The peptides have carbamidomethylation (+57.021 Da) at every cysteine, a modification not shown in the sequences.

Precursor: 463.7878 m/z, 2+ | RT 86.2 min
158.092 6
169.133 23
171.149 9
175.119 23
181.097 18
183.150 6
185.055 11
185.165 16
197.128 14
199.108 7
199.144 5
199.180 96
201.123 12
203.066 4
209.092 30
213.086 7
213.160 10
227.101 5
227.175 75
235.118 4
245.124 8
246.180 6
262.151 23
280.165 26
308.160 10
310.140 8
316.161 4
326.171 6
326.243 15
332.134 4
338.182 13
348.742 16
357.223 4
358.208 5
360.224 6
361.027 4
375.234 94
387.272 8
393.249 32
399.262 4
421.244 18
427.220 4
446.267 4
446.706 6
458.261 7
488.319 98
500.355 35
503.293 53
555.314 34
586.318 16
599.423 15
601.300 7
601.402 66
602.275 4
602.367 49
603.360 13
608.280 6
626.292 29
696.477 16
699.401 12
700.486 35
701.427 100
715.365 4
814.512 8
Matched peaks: 175.12: y1 +R, 262.15: y2 +S, 375.23: y3 +L, 488.32: y4 +I, 601.40: y5 +L, 399.26: y7(2+) +PV, 227.10: b2 +EP, 326.17: b3 +V, 158.09: y1-NH3, 245.12: y2-NH3, 357.22: y3-H2O, 358.21: y3-NH3, 209.09: b2-H2O, 308.16: b3-H2O, 421.24: b4-H2O, 199.11: a2, 326.24: VLI internal
Top candidate: EPVLILSR
Certainty: 99%
Mods: none; Elemental formula: C42H75N11O12; Intensity explained: 32%; Bonds covered: 7 of 7; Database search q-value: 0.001; Source protein: Transcription termination/antitermination protein NusA (nusA, O66618); Residues: 169-176; Taxon: Aquifex aeolicus; Precursor neutral mass: 925.561 Da; Stretches of unproven order: none

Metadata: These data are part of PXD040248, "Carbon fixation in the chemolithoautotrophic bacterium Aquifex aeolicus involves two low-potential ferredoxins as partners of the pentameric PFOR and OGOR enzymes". Species of origin: Aquifex aeolicus. Conditions of this sample: strain: VF5; material: cells; medium: SME mineral medium with thiosulfate under H2/CO2; time: late exponential phase; extract: total protein extract (5% SDS), S-Trap digestion. Protease for the digest: trypsin. The peptide ions were fragmented by HCD; the mass spectrometer was Q Exactive.